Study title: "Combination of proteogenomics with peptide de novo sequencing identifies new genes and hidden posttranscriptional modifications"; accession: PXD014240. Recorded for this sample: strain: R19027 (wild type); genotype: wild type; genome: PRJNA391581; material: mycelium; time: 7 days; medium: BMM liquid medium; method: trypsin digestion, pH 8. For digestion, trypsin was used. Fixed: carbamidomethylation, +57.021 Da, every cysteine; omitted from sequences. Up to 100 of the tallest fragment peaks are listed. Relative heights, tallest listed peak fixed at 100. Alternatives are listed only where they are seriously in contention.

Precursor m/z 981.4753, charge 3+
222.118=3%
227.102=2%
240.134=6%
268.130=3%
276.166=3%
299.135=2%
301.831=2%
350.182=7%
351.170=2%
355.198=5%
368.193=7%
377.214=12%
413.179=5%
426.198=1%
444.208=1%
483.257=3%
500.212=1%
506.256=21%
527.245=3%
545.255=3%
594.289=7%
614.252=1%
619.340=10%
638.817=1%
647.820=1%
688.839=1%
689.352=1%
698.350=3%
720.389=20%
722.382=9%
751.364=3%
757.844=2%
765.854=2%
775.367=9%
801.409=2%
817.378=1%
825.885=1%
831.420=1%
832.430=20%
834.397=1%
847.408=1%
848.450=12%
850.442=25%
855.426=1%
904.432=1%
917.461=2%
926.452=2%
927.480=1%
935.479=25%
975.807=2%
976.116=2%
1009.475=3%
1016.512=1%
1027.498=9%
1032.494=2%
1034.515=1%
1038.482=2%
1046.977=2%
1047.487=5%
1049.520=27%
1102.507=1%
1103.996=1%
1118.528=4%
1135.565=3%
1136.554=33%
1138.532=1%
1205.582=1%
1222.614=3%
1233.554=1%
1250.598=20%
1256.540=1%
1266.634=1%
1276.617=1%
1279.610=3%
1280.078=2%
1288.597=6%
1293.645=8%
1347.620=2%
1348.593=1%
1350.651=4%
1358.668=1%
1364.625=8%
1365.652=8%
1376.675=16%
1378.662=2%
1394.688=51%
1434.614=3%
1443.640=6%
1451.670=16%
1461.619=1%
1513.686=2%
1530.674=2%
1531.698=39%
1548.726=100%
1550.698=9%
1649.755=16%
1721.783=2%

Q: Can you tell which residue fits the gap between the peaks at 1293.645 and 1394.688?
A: The match is threonine (T): gap 101.043, residue mass 101.048.

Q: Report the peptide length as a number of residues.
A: The peptide has 27 residues.

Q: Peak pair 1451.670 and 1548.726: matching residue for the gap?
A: Peak-to-peak difference 97.056; matches proline (P), residue mass 97.053.

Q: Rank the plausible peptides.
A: [-17.0265]-QKQPEKQPSTSATPSNNSNSQTIETTR (99%)

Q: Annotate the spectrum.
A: [(227.102, "PE internal"), (240.134, "b2"), (276.166, "y2"), (299.135, "PSN internal"), (350.182, "b3-H2O"), (351.170, "b3-NH3"), (355.198, "PEK internal"), (368.193, "b3"), (377.214, "y3"), (413.179, "PSNN internal"), (444.208, "PSTSA internal"), (483.257, "KQPE internal"), (500.212, "PSNNS internal"), (506.256, "y4"), (545.255, "PSTSAT internal"), (594.289, "b5"), (614.252, "PSNNSN internal"), (619.340, "y5"), (638.817, "b12-NH3++"), (688.839, "b13-H2O++"), (720.389, "y6"), (722.382, "b6"), (765.854, "y14-H2O++"), (831.420, "y7-NH3"), (832.430, "b7-H2O"), (848.450, "y7"), (850.442, "b7"), (904.432, "y17++"), (917.461, "y8-H2O"), (935.479, "y8"), (975.807, "precursor-NH3+++"), (1016.512, "b9-H2O"), (1032.494, "y9-NH3"), (1034.515, "b9"), (1038.482, "y20-NH3++"), (1049.520, "y9"), (1102.507, "y21-NH3++"), (1135.565, "b10"), (1136.554, "y10"), (1205.582, "b11-NH3"), (1222.614, "b11"), (1250.598, "y11"), (1276.617, "b12-NH3"), (1279.610, "y24-NH3++"), (1293.645, "b12"), (1347.620, "y12-NH3"), (1364.625, "y12"), (1376.675, "b13-H2O"), (1394.688, "b13"), (1451.670, "y13"), (1531.698, "y14-NH3"), (1548.726, "y14"), (1649.755, "y15")]

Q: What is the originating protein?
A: Uncharacterized protein (SMACR_03280, A0A8S9A1M6), residues 523 to 549.

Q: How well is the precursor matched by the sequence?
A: Calc. m/z 981.4744, error +0.9 ppm.

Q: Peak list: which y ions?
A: y2, y3, y4, y5, y6, y7, y8, y9, y10, y11, y12, y13, y14, y15 and y17.

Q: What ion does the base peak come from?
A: The peak at m/z 1548.726 is the ion y14, which here means the last 14 residues (PSNNSNSQTIETTR), charge 1+.